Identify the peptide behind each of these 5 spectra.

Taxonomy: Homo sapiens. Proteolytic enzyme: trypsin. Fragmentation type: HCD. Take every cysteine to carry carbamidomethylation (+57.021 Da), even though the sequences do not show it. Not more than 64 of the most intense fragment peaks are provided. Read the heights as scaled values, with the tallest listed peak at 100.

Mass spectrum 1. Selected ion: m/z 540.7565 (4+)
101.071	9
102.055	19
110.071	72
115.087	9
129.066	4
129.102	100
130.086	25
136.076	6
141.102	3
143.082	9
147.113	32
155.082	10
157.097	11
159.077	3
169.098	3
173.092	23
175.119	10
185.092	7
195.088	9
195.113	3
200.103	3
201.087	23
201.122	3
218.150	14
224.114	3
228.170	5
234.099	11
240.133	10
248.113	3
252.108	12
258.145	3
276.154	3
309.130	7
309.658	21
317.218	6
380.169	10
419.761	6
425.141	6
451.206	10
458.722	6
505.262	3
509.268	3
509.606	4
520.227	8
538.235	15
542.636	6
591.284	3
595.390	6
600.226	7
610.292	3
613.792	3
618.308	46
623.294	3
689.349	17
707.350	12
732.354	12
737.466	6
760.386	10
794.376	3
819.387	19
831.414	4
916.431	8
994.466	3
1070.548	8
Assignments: 101.071 int. GA-CO; 102.055 immonium E; 110.071 immonium H; 115.087 int. AA-CO; 129.066 int. GA; 129.102 y1-H2O; 130.086 y1-NH3; 143.082 int. AA; 147.113 y1; 157.097 int. SP-CO; 159.077 int. AS; 185.092 int. SP; 195.088 int. GH; 200.103 int. GAA; 201.122 y2-NH3; 218.150 y2; 224.114 a3; 234.099 b3-H2O; 240.133 int. EK-H2O; 252.108 b3; 258.145 int. EK; 309.130 b4; 309.658 y6^2; 317.218 y3; 380.169 b5; 451.206 b6; 458.722 y10^2; 520.227 b7-H2O; 538.235 b7; 591.284 y13^2; 613.792 b14-H2O^2; 618.308 y6; 732.354 y8; 819.387 y9; 916.431 y10
Top candidate: GGHGAASPSEKGAHPSGGADDVAK
Posterior probability: 0.99
Mods: none
Explained intensity: 73%
Bond coverage: 13 of 23
Protein: Cytoskeleton-associated protein 4 (CKAP4, Q07065)
Measured neutral mass: 2158.997 Da

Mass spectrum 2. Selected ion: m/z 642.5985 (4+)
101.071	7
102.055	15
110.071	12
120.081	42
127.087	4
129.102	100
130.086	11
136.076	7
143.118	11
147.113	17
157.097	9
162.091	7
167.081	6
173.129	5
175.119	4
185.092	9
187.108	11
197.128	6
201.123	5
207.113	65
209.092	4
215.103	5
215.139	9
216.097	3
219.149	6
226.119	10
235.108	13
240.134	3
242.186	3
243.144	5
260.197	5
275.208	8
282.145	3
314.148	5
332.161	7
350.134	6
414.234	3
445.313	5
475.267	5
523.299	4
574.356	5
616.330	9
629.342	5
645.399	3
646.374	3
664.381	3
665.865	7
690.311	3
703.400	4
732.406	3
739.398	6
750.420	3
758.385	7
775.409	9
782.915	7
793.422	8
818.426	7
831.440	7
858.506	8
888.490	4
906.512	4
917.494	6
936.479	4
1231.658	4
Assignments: 102.055 immonium E; 110.071 immonium H; 120.081 immonium F; 129.102 y1-H2O; 130.086 y1-NH3; 147.113 y1; 275.208 y2; 314.148 int. PSF-H2O; 332.161 int. PSF; 414.234 int. VGEK; 445.313 y4; 523.299 y9^2; 574.356 y5; 616.330 y11^2; 664.381 b5; 665.865 y12^2; 703.400 y6; 739.398 y13^2; 775.409 b6-H2O; 782.915 y14^2; 793.422 b6; 818.426 y7; 831.440 y15^2; 888.490 b7-H2O; 906.512 b7; 917.494 y8; 1231.658 y11
Top candidate: (carb)-ELLHKELPSFVGEKVDEEGLKK
Posterior probability: 0.98
Mods: carbamylation on the N-terminus
Explained intensity: 54%
Bond coverage: 15 of 21
Protein: Protein S100-A2 (S100A2, P29034)
Measured neutral mass: 2566.365 Da

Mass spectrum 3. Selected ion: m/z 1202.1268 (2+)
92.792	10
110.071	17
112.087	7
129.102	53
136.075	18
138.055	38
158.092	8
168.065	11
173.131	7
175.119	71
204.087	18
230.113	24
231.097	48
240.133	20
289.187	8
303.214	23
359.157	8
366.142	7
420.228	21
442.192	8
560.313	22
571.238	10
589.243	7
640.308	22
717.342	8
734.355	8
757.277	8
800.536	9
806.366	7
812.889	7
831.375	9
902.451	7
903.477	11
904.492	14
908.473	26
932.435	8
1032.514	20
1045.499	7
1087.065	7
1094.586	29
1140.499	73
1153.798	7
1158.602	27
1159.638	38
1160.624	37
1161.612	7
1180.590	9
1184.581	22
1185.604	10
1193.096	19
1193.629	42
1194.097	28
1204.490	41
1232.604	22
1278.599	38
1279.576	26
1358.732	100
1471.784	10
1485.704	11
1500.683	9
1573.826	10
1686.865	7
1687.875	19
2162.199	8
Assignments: 112.087 immonium R-NH3; 158.092 y1-NH3; 175.119 y1; 231.097 b2; 303.214 y2; 359.157 int. ETQ; 442.192 b4-H2O; 560.313 y4; 571.238 b5-H2O; 589.243 b5; 717.342 b6; 831.375 b7; 903.477 y7; 932.435 b8; 1032.514 y8; 1045.499 b9; 1087.065 y18^2; 1160.624 y9; 1193.096 precursor-H2O^2; 1193.629 precursor-NH3^2; 1358.732 y11; 1471.784 y12
Top candidate: TETQEKNTLPTKETIEQEKR
Posterior probability: 0.99
Mods: none
Explained intensity: 38%
Bond coverage: 12 of 19
Protein: Thymosin beta-10 (TMSB10, P63313)
Measured neutral mass: 2402.239 Da

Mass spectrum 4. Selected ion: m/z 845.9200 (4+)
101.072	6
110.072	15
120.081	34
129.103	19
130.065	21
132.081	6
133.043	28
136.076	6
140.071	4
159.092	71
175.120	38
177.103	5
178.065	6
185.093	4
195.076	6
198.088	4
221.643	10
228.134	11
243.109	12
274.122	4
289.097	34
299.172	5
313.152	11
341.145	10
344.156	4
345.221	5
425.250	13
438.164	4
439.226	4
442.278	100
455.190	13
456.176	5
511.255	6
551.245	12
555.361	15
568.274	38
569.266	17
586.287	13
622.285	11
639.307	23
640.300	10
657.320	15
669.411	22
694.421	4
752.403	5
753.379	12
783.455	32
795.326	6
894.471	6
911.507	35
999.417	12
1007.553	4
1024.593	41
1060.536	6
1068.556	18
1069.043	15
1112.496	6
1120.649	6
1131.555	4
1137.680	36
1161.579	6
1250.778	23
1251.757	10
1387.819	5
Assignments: 101.072 immonium Q; 110.072 immonium H; 120.081 immonium F; 133.043 immonium C(cam); 159.092 immonium W; 175.120 y1; 221.643 y4^2; 228.134 int. NL; 243.109 int. QN; 274.122 int. IC; 289.097 int. CQ; 299.172 int. ANL; 341.145 b4-H2O; 344.156 int. TGAN; 345.221 y3; 425.250 y4-NH3; 442.278 y4; 455.190 b5-H2O; 456.176 b5-NH3; 555.361 y5; 568.274 b6-H2O; 569.266 b6-NH3; 586.287 b6; 639.307 b7-H2O; 640.300 b7-NH3; 657.320 b7; 669.411 y6; 694.421 y12^2; 752.403 b8-H2O; 753.379 b8-NH3; 783.455 y7; 894.471 y8-NH3; 911.507 y8; 1007.553 y9-NH3; 1024.593 y9; 1068.556 y19^2; 1120.649 y10-NH3; 1137.680 y10; 1161.579 y20^2; 1250.778 y11; 1387.819 y12
Top candidate: ETGANLAICQWGFDDEANHLLLQNNLPAVR as its M+1 isotope
Posterior probability: 0.90
Mods: only the fixed ones
Explained intensity: 81%
Bond coverage: 15 of 29
Protein: T-complex protein 1 subunit epsilon (CCT5, P48643)
Measured neutral mass: 3379.651 Da (M+1 peak)

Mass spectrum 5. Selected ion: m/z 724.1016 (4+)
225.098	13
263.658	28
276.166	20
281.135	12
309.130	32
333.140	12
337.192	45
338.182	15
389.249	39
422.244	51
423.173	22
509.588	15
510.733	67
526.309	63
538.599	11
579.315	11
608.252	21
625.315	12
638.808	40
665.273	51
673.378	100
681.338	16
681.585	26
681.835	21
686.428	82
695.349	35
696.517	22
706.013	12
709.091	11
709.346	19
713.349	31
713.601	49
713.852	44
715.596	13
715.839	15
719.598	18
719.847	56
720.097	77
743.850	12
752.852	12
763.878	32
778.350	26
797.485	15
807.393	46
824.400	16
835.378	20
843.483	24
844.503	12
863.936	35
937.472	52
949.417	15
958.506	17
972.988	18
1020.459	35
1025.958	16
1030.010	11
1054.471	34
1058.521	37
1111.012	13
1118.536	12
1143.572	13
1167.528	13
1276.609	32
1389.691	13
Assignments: 225.098 int. SH; 263.658 y4^2; 276.166 y2; 281.135 a3; 309.130 b3; 333.140 b7^2; 337.192 y5^2; 338.182 int. LSH; 389.249 y3; 422.244 y7^2; 423.173 b4; 509.588 y13^3; 510.733 b11^2; 526.309 y4; 538.599 y14^3; 608.252 b6; 625.315 y16^3; 638.808 y11^2; 665.273 b7; 673.378 y5; 681.338 y25^4; 681.585 y25^4 isotope; 681.835 y25^4 2nd isotope; 695.349 y12^2; 706.013 y19^3; 719.598 precursor-H2O^4; 719.847 precursor-NH3^4; 720.097 precursor-NH3^4 isotope; 743.850 b15-H2O^2; 752.852 b15^2; 763.878 y13^2; 778.350 b8; 807.393 y14^2; 835.378 b9; 843.483 y7; 863.936 y15^2; 937.472 y16^2; 949.417 b10; 958.506 y8; 972.988 y17^2; 1020.459 b11; 1025.958 b20^2; 1030.010 y18^2; 1054.471 b21^2; 1058.521 y19^2; 1111.012 b22^2; 1118.536 y9; 1143.572 y21^2; 1167.528 b12; 1276.609 y11; 1389.691 y12
Top candidate: (carb)-GAHNGQGLGNAFLSHISACDGIFHLTR
Posterior probability: 0.99
Mods: carbamylation on the N-terminus
Explained intensity: 81%
Bond coverage: 22 of 26
Protein: Obg-like ATPase 1 (OLA1, Q9NTK5)
Measured neutral mass: 2892.377 Da